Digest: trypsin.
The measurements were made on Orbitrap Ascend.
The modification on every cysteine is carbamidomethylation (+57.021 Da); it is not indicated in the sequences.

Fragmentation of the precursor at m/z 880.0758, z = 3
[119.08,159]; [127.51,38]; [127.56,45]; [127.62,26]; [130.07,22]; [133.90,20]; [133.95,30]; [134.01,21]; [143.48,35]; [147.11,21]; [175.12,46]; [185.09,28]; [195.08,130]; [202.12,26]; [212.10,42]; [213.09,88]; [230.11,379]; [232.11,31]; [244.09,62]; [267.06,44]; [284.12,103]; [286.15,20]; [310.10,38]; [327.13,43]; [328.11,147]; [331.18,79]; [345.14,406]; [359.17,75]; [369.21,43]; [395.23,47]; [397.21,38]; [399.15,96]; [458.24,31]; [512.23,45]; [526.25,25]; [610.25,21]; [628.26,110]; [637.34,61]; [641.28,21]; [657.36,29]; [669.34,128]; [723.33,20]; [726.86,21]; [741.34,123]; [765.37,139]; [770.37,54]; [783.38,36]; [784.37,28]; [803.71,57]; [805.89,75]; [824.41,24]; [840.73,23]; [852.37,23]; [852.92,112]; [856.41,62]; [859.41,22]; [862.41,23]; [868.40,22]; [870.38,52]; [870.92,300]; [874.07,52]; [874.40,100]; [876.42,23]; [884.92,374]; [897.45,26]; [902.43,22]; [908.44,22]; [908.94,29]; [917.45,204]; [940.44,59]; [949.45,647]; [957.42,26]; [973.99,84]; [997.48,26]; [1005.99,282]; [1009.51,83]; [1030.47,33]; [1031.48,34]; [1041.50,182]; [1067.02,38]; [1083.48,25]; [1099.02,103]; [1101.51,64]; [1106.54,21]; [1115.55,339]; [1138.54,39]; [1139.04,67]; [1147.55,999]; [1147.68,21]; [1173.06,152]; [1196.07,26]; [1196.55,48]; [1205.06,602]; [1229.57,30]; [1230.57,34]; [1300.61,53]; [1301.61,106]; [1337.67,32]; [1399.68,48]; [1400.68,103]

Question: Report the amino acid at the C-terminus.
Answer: R = arginine.

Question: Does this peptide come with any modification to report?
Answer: Yes, this peptide has oxidation on M22.

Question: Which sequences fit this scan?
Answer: TQDPDAIEGTASDANNVFSNLM[Oxidation]RR
Reliability: 0.99

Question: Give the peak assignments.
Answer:
175.12 → y1+
202.12 → a2+
212.10 → b2-H2O+
213.09 → b2-NH3+
230.11 → b2+
244.09 → int QD
284.12 → int PDA
327.13 → b3-H2O+
328.11 → b3-NH3+
345.14 → b3+
397.21 → int PDAI
399.15 → int DPDA
526.25 → int PDAIE
610.25 → b6-H2O+
628.26 → b6+
637.34 → y11-CH4SO++
669.34 → y11++
723.33 → b7-H2O+
726.86 → y12++
741.34 → b7+
765.37 → y21+++
770.37 → y13++
803.71 → y22+++
805.89 → y14++
824.41 → y15-CH4SO++
852.37 → b8-H2O+
852.92 → y16-CH4SO++
856.41 → y15++
870.38 → b8+
874.07 → prec-H2O+++
874.40 → prec-NH3+++
876.42 → y16-NH3++
884.92 → y16++
917.45 → y17-CH4SO++
940.44 → y17-H2O++
949.45 → y17++
973.99 → y18-CH4SO++
1005.99 → y18++
1009.51 → y19-CH4SO++
1041.50 → y19++
1067.02 → y20-CH4SO++
1099.02 → y20++
1115.55 → y21-CH4SO++
1138.54 → y21-H2O++
1139.04 → y21-NH3++
1147.55 → y21++
1173.06 → y22-CH4SO++
1196.55 → y22-NH3++
1205.06 → y22++
1337.67 → y11+